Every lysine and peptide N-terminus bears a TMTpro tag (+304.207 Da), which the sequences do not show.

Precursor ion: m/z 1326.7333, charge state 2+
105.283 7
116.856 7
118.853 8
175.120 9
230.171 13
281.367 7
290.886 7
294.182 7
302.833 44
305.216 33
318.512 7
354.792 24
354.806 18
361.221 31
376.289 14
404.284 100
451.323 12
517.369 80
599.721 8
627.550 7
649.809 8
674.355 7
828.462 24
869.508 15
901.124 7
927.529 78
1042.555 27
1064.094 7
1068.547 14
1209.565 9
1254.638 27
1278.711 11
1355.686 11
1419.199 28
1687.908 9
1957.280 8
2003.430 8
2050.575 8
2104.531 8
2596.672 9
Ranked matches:
#1 VLPPVSTEGLTPDDVPALADSVR: probable
Chemical formula: C111[13C]7H195N27[15N]2O39 | Calculated mass: 2651.4343 Da | Cleavages seen: 9 of 22 | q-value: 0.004 | Protein: 1-acyl-sn-glycerol-3-phosphate acyltransferase alpha (Agpat1, O35083) | Protein positions: 231-253 | Protein's organism: Mus musculus | Precursor neutral mass: 2651.452 Da
Peak assignments:
ion	m/z
y(1)	175.120
internal PPV	294.182
whole tag	305.216
y(3)	361.221
a(1)	376.289
b(1)	404.284
b(2)	517.369
y(8)	828.462
y(9)	927.529
y(10)	1042.555
y(21)^2	1068.547
y(12)	1254.638
y(13)	1355.686

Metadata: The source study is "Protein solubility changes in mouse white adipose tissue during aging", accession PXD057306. The material is from Mus musculus. The protein sample was treated with trypsin for digestion. Fragment spectra were generated by HCD and measured on Q Exactive HF.